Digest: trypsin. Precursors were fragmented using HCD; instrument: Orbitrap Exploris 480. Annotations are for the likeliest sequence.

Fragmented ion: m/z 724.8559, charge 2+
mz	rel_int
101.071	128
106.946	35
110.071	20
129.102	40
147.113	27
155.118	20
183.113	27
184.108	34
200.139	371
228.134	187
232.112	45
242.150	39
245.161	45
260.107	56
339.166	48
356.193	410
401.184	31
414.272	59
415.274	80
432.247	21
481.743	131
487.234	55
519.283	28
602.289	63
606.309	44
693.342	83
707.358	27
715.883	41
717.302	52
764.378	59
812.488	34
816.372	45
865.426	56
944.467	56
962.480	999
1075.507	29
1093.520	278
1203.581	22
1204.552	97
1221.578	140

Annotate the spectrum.
147.113 y1 +K
432.247 y4 +GEV
519.283 y5 +S
606.309 y6 +S
693.342 y7 +S
764.378 y8 +A
865.426 y9 +T
962.480 y10 +P
481.743 y10 2+
1093.520 y11 +M
1221.578 y12 +Q
228.134 b2 +NI
356.193 b3 +Q
487.234 b4 +M
129.102 y1-H2O
944.467 y10-H2O
1075.507 y11-H2O
1204.552 y12-NH3
602.289 y12-H2O 2+
339.166 b3-NH3
200.139 a2
232.112 int(QM-CO)
242.150 int(IQ)
260.107 int(QM)
401.184 int(MPTA)
101.071 imm(Q)

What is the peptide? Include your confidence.
NIQMPTASSSGEVK
ID confidence: 99%

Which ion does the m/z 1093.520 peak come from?
The ion y11 gives the peak at m/z 1093.520; it corresponds to the last 11 residues (MPTASSSGEVK), charge 1+.

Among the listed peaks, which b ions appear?
b2, b3 and b4.

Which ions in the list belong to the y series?
y1, y4, y5, y6, y7, y8, y9, y10, y11 and y12.

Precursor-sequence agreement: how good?
The computed m/z is 724.8561; the error is therefore -0.3 ppm.